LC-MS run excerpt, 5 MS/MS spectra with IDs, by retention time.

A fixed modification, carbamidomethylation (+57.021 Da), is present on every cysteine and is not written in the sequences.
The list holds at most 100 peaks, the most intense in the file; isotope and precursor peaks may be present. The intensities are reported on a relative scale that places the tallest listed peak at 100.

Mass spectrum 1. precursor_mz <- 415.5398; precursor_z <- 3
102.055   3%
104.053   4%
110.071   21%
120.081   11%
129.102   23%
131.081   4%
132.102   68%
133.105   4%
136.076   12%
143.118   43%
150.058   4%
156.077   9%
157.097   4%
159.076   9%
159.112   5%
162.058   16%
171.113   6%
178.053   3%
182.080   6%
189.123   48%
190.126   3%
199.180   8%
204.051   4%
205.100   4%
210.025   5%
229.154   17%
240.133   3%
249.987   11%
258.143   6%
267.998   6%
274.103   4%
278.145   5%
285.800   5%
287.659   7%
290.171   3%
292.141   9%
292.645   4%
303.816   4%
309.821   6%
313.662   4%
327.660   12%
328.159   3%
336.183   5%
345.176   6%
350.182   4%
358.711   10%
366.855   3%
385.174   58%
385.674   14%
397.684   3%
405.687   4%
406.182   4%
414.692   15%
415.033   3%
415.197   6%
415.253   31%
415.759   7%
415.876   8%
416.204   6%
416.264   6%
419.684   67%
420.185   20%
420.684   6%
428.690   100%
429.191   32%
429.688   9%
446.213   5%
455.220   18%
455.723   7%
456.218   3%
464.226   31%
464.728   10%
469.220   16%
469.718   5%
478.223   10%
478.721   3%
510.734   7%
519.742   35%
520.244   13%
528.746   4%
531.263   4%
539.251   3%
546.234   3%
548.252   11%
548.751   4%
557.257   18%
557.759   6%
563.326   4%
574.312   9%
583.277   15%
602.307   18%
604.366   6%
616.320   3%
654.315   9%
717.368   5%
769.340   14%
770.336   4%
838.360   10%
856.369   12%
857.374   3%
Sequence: TMRGHADSVTGL, very strong
Explained peaks: 104.053: M immonium | 110.071: H immonium | 131.081: int(TG-28) | 132.102: y1 | 133.105: y1 isotope | 159.076: int(TG) | 171.113: y2-18 | 189.123: y2 | 190.126: y2 isotope | 205.100: a2 | 240.133: int(VTG-18) | 258.143: int(VTG) | 274.103: int(ADS) | 290.171: y3 | 292.141: b5^2 | 292.645: b5^2 isotope | 327.660: b6^2 | 328.159: b6^2 isotope | 345.176: int(SVTG) | 385.174: b7^2 | 385.674: b7^2 isotope | 419.684: b8-18^2 | 420.185: b8-18^2 isotope | 420.684: b8-18^2 2nd isotope | 428.690: b8^2 | 429.191: b8^2 isotope | 429.688: b8^2 2nd isotope | 446.213: b4 | 469.220: b9-18^2 | 469.718: b9-18^2 isotope | 478.223: b9^2 | 478.721: b9^2 isotope | 519.742: b10-18^2 | 520.244: b10-18^2 isotope | 528.746: b10^2 | 548.252: b11-18^2 | 548.751: b11-18^2 isotope | 557.257: b11^2 | 557.759: b11^2 isotope | 583.277: b5 | 654.315: b6 | 769.340: b7 | 838.360: b8-18 | 856.369: b8 | 857.374: b8 isotope

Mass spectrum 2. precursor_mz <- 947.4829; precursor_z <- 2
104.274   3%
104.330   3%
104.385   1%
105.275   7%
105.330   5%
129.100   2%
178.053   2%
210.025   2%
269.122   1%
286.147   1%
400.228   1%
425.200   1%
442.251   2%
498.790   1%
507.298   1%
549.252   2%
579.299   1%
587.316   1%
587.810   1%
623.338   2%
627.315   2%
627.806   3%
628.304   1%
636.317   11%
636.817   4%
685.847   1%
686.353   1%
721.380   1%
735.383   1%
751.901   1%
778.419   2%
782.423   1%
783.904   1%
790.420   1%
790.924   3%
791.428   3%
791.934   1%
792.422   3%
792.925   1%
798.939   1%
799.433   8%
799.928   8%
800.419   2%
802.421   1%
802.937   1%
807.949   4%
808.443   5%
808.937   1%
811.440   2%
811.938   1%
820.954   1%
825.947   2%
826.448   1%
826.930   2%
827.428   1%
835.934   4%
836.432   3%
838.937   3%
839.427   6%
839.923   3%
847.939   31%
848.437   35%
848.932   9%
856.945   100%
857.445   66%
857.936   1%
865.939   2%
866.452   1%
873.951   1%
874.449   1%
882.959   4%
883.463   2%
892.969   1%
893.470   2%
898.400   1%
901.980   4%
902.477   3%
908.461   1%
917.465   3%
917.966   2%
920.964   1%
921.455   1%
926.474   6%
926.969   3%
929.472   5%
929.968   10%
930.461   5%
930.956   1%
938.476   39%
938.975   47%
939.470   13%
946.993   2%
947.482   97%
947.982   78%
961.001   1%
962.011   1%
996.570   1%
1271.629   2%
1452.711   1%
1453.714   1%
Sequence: ERRGRVIECDVVKDY, very strong
Explained peaks: 269.122: b2-17 | 286.147: b2 | 425.200: y3 | 442.251: b3 | 498.790: b8^2 | 623.338: y5 | 627.315: b10-18^2 | 627.806: b10-17^2 | 628.304: b10-17^2 isotope | 636.317: b10^2 | 636.817: b10^2 isotope | 685.847: b11^2 | 686.353: b11^2 isotope | 735.383: b12^2 | 790.420: b13-18^2 | 790.924: b13-17^2 | 791.428: b13-17^2 isotope | 791.934: b13-17^2 2nd isotope | 799.433: b13^2 | 799.928: b13^2 isotope | 847.939: b14-18^2 | 848.437: b14-17^2 | 848.932: b14-17^2 isotope | 856.945: b14^2 | 857.445: b14^2 isotope | 873.951: y14-18^2 | 874.449: y14-18^2 isotope | 882.959: y14^2 | 883.463: y14^2 isotope | 898.400: y7 | 938.476: parent-18^2 | 938.975: parent-18^2 isotope | 939.470: parent-18^2 2nd isotope | 947.482: parent^2 | 947.982: parent^2 isotope | 996.570: b8 | 1271.629: b10 | 1452.711: y12 | 1453.714: y12 isotope

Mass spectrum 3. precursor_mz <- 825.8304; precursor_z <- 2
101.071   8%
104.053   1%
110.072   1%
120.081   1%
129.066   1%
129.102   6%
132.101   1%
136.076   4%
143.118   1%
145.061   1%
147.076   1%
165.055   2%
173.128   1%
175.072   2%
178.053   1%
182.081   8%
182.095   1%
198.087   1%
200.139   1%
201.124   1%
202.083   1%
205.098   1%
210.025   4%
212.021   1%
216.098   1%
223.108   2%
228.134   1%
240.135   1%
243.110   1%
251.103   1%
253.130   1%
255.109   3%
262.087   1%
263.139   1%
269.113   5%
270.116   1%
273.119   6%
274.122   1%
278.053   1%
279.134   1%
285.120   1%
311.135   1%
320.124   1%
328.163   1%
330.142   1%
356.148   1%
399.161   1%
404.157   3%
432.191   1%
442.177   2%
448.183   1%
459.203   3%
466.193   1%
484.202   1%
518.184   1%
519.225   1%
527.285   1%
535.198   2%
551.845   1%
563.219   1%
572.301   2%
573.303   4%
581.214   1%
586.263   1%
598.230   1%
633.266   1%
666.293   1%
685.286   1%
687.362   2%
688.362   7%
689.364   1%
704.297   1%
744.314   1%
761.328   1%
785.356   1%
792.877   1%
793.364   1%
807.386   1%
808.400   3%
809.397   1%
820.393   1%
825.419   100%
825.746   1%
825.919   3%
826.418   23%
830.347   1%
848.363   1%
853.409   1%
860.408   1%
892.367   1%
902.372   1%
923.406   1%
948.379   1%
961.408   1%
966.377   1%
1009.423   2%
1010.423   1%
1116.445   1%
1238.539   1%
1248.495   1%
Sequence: GSQMMGGM(+15.99)GLSNQSSY, very strong
Explained peaks: 101.071: Q immonium | 104.053: M immonium | 136.076: Y immonium | 145.061: b2 | 182.081: y1 | 251.103: y2-18 | 255.109: b3-18 | 262.087: int(GGM(+15.99)) | 269.113: y2 | 270.116: y2 isotope | 273.119: b3 | 274.122: b3 isotope | 330.142: int(SNQ) | 356.148: y3 | 404.157: b4 | 466.193: y4-18 | 484.202: y4 | 535.198: b5 | 581.214: y5-17 | 685.286: y6 | 948.379: b10-18 | 966.377: b10 | 1116.445: y11

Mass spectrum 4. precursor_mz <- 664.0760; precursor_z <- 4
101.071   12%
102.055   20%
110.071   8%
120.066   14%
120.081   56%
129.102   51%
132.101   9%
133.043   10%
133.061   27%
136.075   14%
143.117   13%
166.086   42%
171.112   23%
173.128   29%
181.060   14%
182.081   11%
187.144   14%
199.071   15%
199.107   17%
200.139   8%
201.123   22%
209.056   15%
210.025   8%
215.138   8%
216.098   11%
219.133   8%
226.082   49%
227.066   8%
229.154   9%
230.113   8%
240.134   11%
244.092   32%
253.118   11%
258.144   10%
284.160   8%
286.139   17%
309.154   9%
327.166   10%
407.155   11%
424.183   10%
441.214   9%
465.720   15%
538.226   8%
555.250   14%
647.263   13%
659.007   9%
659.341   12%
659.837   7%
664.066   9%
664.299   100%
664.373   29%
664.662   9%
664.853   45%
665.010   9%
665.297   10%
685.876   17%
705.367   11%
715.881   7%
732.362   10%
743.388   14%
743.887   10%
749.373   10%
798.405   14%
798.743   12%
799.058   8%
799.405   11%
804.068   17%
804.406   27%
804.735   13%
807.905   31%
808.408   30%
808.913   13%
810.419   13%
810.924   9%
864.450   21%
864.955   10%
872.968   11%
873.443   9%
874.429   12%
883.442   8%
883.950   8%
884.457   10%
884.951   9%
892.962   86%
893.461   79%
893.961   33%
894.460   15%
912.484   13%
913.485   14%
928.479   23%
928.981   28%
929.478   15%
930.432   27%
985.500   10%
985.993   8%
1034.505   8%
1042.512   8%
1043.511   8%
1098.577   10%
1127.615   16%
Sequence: ENPTQNNAGLEDFERKKTLGTGSF, very strong
Explained peaks: 101.071: Q immonium | 102.055: a1 | 120.081: F immonium | 166.086: y1 | 216.098: a2 | 226.082: b2-18 | 227.066: b2-17 | 244.092: b2 | 253.118: y2 | 309.154: int(PTQ-18) | 327.166: int(PTQ) | 424.183: b4-18 | 555.250: int(PTQNN) | 685.876: y12^2 | 743.388: y13^2 | 743.887: y13^2 isotope | 804.068: y22^3 | 804.406: y22^3 isotope | 804.735: y22^3 2nd isotope | 807.905: y14^2 | 808.408: y14^2 isotope | 808.913: y14^2 2nd isotope | 864.450: y15^2 | 864.955: y15^2 isotope | 892.962: y16^2 | 893.461: y16^2 isotope | 893.961: y16^2 2nd isotope | 894.460: y16^2 3rd isotope | 928.479: y17^2 | 928.981: y17^2 isotope | 929.478: y17^2 2nd isotope | 985.500: y18^2 | 985.993: y18^2 isotope

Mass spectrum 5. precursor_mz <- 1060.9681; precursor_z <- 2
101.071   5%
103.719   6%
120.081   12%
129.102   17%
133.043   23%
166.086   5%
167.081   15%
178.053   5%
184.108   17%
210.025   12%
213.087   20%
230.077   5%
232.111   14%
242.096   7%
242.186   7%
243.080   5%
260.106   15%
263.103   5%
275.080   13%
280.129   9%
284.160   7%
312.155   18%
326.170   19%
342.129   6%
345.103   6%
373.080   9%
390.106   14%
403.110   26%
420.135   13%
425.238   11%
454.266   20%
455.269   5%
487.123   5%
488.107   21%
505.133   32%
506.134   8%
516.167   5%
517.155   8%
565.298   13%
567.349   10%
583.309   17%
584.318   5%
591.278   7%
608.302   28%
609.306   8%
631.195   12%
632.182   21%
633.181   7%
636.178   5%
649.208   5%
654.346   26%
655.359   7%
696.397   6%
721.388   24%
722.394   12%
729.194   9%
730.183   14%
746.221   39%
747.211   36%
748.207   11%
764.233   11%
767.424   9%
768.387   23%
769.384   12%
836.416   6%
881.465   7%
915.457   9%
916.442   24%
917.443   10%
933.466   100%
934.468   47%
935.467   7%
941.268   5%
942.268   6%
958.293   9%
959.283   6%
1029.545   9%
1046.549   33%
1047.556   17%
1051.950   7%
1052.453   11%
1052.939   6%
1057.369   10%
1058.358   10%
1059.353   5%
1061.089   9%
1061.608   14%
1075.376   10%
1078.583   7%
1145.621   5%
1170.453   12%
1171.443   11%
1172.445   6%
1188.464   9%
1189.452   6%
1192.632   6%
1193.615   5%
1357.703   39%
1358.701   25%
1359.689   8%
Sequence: QMCNDDPDVLPDLKEANF, very strong
Explained peaks: 101.071: a1 | 120.081: F immonium | 133.043: C(cam) immonium | 166.086: y1 | 213.087: int(DP) | 230.077: int(ND) | 232.111: a2 | 242.096: b2-18 | 242.186: int(LK) | 243.080: b2-17 | 260.106: b2 | 263.103: y2-17 | 275.080: int(CN) | 280.129: y2 | 312.155: int(PDV) | 326.170: int(LPD) | 345.103: int(NDD) | 390.106: int(CND) | 403.110: b3-17 | 420.135: b3 | 425.238: int(PDVL) | 454.266: int(PDLK) | 455.269: int(PDLK) isotope | 505.133: int(CNDD) | 506.134: int(CNDD) isotope | 516.167: b4-18 | 517.155: b4-17 | 583.309: int(PDLKE) | 584.318: int(PDLKE) isotope | 591.278: y5-17 | 608.302: y5 | 609.306: y5 isotope | 631.195: b5-18 | 632.182: b5-17 | 633.181: b5-17 isotope | 649.208: b5 | 654.346: int(PDLKEA) | 721.388: y6 | 722.394: y6 isotope | 746.221: b6-18 | 747.211: b6-17 | 764.233: b6 | 836.416: y7 | 915.457: y8-18 | 916.442: y8-17 | 917.443: y8-17 isotope | 933.466: y8 | 934.468: y8 isotope | 935.467: y8 2nd isotope | 958.293: b8-18 | 959.283: b8-17 | 1046.549: y9 | 1047.556: y9 isotope | 1051.950: parent-18^2 | 1052.453: parent-17^2 | 1057.369: b9-18 | 1058.358: b9-17 | 1059.353: b9-17 isotope | 1075.376: b9 | 1145.621: y10 | 1170.453: b10-18 | 1188.464: b10 | 1357.703: y12 | 1358.701: y12 isotope

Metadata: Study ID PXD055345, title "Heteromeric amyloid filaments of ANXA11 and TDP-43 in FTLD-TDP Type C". Sample species: Homo sapiens. The protease here was chymotrypsin. Instrument and fragmentation method: Q Exactive Plus, HCD.